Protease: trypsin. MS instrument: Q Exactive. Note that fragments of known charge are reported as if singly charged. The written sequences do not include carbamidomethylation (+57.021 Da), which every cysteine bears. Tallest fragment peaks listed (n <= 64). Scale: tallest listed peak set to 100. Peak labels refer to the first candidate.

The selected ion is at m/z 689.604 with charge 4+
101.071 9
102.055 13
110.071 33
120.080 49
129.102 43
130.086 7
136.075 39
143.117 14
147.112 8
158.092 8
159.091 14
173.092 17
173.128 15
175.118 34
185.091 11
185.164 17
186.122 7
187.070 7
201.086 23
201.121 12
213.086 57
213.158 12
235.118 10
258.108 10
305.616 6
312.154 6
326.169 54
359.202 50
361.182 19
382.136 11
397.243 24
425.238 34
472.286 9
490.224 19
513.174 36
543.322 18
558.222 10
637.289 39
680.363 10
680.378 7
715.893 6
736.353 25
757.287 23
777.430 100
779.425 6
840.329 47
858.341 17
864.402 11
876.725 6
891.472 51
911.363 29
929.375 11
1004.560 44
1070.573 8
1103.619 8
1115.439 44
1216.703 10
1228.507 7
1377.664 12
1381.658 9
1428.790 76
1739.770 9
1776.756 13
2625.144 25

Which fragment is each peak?
175.118 = y1+, 359.202 = y3+, 472.286 = y4+, 543.322 = y5+, 680.378 = y6+, 777.430 = y7+, 891.472 = y8+, 1004.560 = y9+, 1103.619 = y10+, 1216.703 = y11+, 1428.790 = y13+, 382.136 = b3+, 513.174 = b4+, 305.616 = b5++, 757.287 = b6+, 858.341 = b7+, 929.375 = b8+, 1115.439 = b10+, 558.222 = b10++, 1228.507 = b11+, 158.092 = y1-NH3+, 840.329 = b7-H2O+, 911.363 = b8-H2O+, 173.092 = internal TA, 185.091 = internal PS, 185.164 = internal IV-CO, 187.070 = internal EG, 201.086 = internal AE, 213.086 = internal PD, 213.158 = internal IV, 235.118 = internal PH, 258.108 = internal AEG, 312.154 = internal VPD, 326.169 = internal PDL, 425.238 = internal IVPD, 102.055 = immonium E, 110.071 = immonium H, 120.080 = immonium F

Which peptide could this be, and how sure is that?
- HEDMPFTAEGIVPDLVINPHAIPSR (confident)